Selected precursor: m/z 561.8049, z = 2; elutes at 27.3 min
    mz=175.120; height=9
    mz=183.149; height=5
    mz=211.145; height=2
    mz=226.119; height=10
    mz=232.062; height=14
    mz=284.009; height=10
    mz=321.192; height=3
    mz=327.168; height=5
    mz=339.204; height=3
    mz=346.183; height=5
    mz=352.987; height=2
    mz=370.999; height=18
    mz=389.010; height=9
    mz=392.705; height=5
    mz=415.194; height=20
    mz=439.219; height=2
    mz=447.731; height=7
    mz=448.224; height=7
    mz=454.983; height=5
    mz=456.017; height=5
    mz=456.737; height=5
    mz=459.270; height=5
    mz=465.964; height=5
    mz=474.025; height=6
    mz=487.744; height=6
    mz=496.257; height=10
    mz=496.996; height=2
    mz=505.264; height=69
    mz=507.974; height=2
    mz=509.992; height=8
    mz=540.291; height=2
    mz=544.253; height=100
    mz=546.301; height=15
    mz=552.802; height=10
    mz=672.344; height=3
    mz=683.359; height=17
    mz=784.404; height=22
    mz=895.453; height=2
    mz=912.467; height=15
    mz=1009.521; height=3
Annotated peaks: 175.120 y(1), 346.183 y(3), 459.270 y(4), 546.301 y(5), 683.359 y(6), 784.404 y(7), 392.705 y(7)++, 912.467 y(8), 456.737 y(8)++, 1009.521 y(9), 505.264 y(9)++, 211.145 b(2), 339.204 b(3), 447.731 y(8)-H2O++, 448.224 y(8)-NH3++, 496.257 y(9)-H2O++, 321.192 b(3)-H2O, 183.149 a(2), 552.802 prec-H2O++, 226.119 int PQ, 327.168 int PQT
Candidate: LPQTHSLGNR
Confidence: near certain
Other possibilities: none
Formula: C47H79N17O15
Monoisotopic mass: 1121.5942 Da
Mass error: +1.0 ppm
Backbone bonds with an ion: 8 of 9
Residues whose order the peaks leave open: G8-N9

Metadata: Organism: Homo sapiens. The data were collected using HCD fragmentation.